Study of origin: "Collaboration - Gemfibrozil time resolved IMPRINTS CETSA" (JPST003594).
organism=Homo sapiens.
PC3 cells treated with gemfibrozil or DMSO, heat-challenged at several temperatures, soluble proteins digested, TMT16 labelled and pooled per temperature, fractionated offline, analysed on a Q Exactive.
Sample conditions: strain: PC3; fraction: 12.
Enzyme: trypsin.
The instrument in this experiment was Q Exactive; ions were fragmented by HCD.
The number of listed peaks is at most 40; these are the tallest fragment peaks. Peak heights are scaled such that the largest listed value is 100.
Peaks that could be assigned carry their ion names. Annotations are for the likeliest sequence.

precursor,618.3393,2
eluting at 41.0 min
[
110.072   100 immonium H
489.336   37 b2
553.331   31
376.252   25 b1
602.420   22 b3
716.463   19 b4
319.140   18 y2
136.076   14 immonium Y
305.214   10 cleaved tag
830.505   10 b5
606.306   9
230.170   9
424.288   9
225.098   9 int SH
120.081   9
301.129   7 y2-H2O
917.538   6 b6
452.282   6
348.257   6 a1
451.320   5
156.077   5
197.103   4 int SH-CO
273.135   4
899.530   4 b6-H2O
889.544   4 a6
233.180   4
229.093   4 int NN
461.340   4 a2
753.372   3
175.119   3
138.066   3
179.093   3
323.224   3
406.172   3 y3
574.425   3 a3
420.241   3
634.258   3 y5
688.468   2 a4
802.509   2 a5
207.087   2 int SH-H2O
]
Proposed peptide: [+304.2071]-ALLNNSHY
How sure: 99%
Not ruled out: none
PTMs: a TMTpro tag on the N-terminus | Elemental formula: C49[13C]7H87N13[15N]2O16 | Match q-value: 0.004 | Source protein: Dihydrolipoyl dehydrogenase, mitochondrial (DLD, P09622) | Location: 90-97 | Taxon: Homo sapiens | Measured neutral mass: 1234.664 Da | Order taken from the database: H7-Y8